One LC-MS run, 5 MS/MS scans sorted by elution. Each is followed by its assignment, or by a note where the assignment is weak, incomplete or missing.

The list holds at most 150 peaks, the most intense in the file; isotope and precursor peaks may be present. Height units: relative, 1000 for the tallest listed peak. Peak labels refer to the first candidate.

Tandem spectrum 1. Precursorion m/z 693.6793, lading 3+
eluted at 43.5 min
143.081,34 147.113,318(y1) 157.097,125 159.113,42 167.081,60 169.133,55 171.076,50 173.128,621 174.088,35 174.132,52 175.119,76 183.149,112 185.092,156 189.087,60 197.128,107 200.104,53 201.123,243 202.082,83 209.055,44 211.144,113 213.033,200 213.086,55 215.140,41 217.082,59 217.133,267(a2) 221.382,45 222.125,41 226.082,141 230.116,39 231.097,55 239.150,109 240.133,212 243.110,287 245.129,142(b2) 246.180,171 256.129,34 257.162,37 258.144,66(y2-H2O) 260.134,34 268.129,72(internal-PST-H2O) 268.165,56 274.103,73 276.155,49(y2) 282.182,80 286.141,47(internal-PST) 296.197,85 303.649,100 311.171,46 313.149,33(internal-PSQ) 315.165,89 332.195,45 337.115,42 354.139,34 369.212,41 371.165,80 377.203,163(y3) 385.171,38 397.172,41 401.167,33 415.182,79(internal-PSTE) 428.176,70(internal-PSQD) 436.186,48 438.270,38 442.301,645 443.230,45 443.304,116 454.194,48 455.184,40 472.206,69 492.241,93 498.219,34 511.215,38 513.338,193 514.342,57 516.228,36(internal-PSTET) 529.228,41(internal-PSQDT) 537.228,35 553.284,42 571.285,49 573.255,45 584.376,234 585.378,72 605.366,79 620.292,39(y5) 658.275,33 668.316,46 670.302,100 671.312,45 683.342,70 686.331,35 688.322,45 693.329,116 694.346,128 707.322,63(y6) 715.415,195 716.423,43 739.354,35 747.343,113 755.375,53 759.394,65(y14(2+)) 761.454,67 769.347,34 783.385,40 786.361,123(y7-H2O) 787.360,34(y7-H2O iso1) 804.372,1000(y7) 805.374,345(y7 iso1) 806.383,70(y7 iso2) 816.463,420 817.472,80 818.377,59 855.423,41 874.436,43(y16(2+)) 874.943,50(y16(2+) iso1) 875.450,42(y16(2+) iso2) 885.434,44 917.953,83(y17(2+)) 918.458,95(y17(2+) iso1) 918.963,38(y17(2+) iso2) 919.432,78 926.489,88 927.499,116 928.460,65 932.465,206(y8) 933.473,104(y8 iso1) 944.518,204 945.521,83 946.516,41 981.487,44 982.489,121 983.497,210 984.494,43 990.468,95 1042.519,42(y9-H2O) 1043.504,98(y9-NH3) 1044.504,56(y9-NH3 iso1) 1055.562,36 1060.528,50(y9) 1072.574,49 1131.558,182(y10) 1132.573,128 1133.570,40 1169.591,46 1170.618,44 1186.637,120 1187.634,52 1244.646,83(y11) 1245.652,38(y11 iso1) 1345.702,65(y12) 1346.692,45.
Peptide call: FPSTETATLAQKPSQDTEK, probability 99%
Calculated mass: 2078.0168 Da
Bonds covered: 14 of 18

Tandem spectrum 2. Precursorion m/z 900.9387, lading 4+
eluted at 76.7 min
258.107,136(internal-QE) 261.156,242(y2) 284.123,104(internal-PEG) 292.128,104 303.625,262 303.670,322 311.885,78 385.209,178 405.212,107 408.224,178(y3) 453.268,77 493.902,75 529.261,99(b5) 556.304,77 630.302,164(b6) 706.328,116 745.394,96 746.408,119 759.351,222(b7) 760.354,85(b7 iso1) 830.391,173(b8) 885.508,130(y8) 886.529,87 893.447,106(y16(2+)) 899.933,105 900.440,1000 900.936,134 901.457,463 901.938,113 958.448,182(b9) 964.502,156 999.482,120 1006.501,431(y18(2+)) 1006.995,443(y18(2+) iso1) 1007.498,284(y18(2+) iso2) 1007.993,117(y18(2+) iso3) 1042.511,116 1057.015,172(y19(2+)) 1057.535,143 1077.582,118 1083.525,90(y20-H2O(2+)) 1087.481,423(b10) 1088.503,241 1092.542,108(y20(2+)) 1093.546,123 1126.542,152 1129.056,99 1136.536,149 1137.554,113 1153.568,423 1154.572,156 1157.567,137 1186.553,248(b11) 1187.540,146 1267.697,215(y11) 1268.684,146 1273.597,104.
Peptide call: KAEEATEAQEVVEATPEGAC(+57.02)TEPREPPGLIFNK isolated at M+3, probability 90%
Calculated mass: 3596.7305 Da
Bonds covered: 15 of 32

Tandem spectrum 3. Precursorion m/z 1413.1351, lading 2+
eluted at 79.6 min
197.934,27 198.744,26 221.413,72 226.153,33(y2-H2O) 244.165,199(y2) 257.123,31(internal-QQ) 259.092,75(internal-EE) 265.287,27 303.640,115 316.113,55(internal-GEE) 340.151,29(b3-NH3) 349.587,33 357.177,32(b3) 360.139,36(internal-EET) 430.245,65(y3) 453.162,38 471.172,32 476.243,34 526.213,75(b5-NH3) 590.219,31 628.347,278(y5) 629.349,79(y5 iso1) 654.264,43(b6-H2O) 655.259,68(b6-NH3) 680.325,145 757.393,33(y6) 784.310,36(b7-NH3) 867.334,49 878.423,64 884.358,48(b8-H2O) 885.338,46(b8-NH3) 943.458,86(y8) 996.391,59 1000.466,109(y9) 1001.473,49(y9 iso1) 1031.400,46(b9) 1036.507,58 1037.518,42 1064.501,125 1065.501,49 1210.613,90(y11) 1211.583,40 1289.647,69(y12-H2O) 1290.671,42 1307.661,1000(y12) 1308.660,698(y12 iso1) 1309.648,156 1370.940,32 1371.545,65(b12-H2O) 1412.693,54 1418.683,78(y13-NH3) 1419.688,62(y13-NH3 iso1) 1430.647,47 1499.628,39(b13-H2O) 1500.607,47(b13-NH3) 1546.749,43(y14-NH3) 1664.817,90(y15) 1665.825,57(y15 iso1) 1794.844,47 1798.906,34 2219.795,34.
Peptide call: QDLGEEETEETQQPPLGGEEPTWPK isolated at M+1, probability 85%; something unlisted, probability 15%
Calculated mass: 2823.2723 Da
Bonds covered: 11 of 24

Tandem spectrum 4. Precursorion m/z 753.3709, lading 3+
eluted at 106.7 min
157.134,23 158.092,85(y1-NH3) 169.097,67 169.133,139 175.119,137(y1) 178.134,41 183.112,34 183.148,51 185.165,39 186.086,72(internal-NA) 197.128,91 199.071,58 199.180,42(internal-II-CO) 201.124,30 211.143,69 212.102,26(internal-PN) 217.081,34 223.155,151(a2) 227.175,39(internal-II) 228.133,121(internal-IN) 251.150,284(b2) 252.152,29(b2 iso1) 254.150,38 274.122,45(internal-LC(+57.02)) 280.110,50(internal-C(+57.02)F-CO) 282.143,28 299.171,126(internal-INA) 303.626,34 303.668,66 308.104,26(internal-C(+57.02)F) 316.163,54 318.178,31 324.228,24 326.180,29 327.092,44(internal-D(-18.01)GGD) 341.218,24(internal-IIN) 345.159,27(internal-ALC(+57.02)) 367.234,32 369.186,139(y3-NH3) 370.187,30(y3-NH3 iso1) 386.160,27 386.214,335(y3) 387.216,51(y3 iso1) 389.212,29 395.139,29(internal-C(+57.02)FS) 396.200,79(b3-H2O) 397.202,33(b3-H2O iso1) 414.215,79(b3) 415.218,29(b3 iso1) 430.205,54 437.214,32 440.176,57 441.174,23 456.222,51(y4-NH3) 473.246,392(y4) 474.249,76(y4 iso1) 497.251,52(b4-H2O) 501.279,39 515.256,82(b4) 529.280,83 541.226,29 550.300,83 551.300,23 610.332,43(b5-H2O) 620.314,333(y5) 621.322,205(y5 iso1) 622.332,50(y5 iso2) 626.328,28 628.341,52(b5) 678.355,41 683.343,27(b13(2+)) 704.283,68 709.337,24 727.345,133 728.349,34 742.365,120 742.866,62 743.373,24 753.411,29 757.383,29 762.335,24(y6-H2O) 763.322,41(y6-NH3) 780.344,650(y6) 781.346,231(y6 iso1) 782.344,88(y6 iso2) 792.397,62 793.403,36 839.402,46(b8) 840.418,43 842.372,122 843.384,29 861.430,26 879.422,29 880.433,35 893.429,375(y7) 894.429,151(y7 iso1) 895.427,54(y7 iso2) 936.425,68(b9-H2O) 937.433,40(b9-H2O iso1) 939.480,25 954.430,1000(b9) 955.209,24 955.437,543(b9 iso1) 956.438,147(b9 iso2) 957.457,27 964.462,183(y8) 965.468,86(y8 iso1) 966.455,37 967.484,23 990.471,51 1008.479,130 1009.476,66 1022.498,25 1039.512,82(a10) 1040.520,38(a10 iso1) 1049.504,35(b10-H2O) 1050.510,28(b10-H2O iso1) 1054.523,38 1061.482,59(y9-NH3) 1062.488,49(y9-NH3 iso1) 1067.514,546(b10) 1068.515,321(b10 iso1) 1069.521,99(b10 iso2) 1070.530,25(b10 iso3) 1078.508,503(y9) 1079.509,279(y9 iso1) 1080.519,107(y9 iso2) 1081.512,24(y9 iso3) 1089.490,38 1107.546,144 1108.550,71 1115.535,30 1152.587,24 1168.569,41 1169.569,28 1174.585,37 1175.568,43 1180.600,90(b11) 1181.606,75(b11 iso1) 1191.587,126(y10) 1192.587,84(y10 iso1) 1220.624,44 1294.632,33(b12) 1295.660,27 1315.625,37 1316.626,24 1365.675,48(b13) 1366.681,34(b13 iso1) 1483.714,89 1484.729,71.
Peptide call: HLYTLD(-18.01)GGDIINALC(+57.02)FSPNR, probability 65%; HLYTLDGGD(-18.01)IINALC(+57.02)FSPNR, probability 20%; something unlisted, probability 15%

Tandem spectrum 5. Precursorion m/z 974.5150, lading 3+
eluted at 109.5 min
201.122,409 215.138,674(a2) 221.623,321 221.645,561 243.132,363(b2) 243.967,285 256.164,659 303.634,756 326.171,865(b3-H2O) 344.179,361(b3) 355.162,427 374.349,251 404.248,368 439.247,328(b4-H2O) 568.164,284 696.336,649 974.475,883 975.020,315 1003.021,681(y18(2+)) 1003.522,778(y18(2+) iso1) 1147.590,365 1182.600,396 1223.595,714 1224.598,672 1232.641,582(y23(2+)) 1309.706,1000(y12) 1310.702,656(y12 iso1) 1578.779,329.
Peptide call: ELTLTATSVPSFINHPLVC(+57.02)GPAFAHLK isolated at M+1, probability 60%; something unlisted, probability 40%

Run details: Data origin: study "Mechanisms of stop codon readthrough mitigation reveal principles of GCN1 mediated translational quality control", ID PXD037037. The study's record names Caenorhabditis elegans and Homo sapiens. Enzyme: trypsin. Fragment spectra were generated by HCD and measured on Q Exactive HF.